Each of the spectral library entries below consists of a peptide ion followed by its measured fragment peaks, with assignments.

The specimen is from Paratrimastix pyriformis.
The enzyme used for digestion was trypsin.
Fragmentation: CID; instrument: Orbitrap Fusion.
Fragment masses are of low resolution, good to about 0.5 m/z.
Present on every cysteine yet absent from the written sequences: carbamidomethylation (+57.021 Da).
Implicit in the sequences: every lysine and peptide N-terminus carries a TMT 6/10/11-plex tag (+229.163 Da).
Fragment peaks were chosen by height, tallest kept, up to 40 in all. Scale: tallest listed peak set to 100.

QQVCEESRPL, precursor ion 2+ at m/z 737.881
227.15 3
229.22 6 = y2
230.26 5
330.30 5 = a1
358.26 14 = b1
472.31 50 = y4
473.30 4 = y4 iso1
486.39 18 = b2
557.24 5
585.26 18 = b3
601.26 16 = y5
609.69 18
614.75 4
615.40 4
623.75 100 = b8^2
624.83 5
632.68 4
672.57 9 = b9^2
681.34 61
692.31 7
717.07 8
729.14 34 = parent-H2O^2
730.35 5
745.44 5 = b4
846.26 4
874.45 26 = b5
890.41 14 = y7
975.55 5 = a6
989.55 13 = y8
1003.54 64 = b6
1090.57 7 = b7
1100.52 3 = y9-NH3
1107.58 6
1117.58 16 = y9
1229.67 14 = b8-NH3
1245.62 5
1316.70 5
1317.72 6
1319.74 28
1320.77 11
Conf.: 99%

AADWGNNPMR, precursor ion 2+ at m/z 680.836
230.28 5
273.37 3 = a1
301.21 9 = b1
332.28 3
344.21 4 = a2
372.27 6 = b2
386.24 8 = y3-NH3
403.27 8 = y3
446.21 4
487.21 89 = b3
488.20 4 = b3 iso1
500.33 4 = y4-NH3
575.92 4
593.58 6
613.13 5
633.62 4
648.63 14
662.59 4
663.60 4
669.77 4
672.15 19 = parent-H2O^2
673.35 7 = b4
688.32 4 = y6
752.03 4
844.43 8 = b6
873.75 4
874.40 100 = y7
875.55 8 = y7 iso1
889.53 7
915.59 9
916.63 7
958.37 19 = b7
959.11 3
989.49 6 = y8
1060.61 9 = y9
1131.51 4
1186.64 7 = b9
1204.58 11
1205.54 8
1206.47 6
Conf.: 99%

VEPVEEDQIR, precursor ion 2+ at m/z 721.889
230.25 32
301.31 25 = a1
329.25 28 = b1
416.38 77 = y3
430.20 26 = a2
434.26 26
458.21 66 = b2
531.28 23 = y4
563.21 22
638.17 15
654.31 20 = b4
660.18 30 = y5
689.88 25
698.80 16
700.30 29
706.46 13
712.80 73 = parent-H2O^2
713.73 15
751.40 17
783.41 30 = b5
789.24 11 = y6
880.41 51
912.42 22 = b6
949.42 14
985.42 98 = y8
986.04 24
1009.43 18 = b7-H2O
1027.63 100 = b7
1050.58 31
1096.68 17
1114.55 45 = y9
1137.70 18 = b8-H2O
1155.59 14 = b8
1213.71 20
1268.74 23 = b9
1284.82 20
1285.91 30
1286.82 61
1287.74 42
1288.75 28
Conf.: 99%

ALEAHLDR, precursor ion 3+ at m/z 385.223
110.19 5 = imm(H)
175.19 18 = y1
181.16 2
192.15 3
209.24 11
248.90 3
270.69 47 = y4^2
271.43 3
273.17 2
288.78 8
290.23 15 = y2
301.27 4 = b1
306.22 100 = y5^2
307.02 4
353.47 2
362.28 26
367.18 2
376.24 29 = b5^2
377.10 2
379.30 26 = parent-H2O^3
403.28 73 = y3
404.38 4 = y3 iso1
414.31 12 = b2
420.35 4
432.82 5 = b6^2
476.77 2
489.69 2
490.40 20 = b7^2
496.38 5
499.32 11
500.35 3
515.34 3 = a3
540.30 14 = y4
542.36 3
543.28 72 = b3
544.35 16 = b3 iso1
611.26 5 = y5
613.34 2
614.34 45 = b4
615.42 3 = b4 iso1
Conf.: 99%

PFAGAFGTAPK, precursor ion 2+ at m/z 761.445
230.27 25
301.31 14
329.26 45
376.27 12 = y1
442.33 57
446.29 11 = a2
473.34 100 = y2
474.25 26 = b2
499.45 11
517.35 8 = a3
525.35 12
543.39 81
544.29 19
545.36 35 = b3
602.30 16 = b4
612.35 11
628.40 10 = y4-NH3
638.40 42
645.37 20 = y4
656.43 87
673.28 33 = b5
674.36 10 = b5 iso1
702.49 37 = y5
739.44 13
743.45 31
752.40 44 = parent-H2O^2
820.46 33 = b6
849.52 29 = y6
877.44 14 = b7
920.58 11 = y7
977.51 36 = y8
978.66 34
1031.68 25 = y9-NH3 or b9-H2O
1048.62 19 = y9
1049.65 60 = b9
1269.71 9
1292.84 17
1364.87 9
1366.86 50
1368.02 14
Conf.: 99%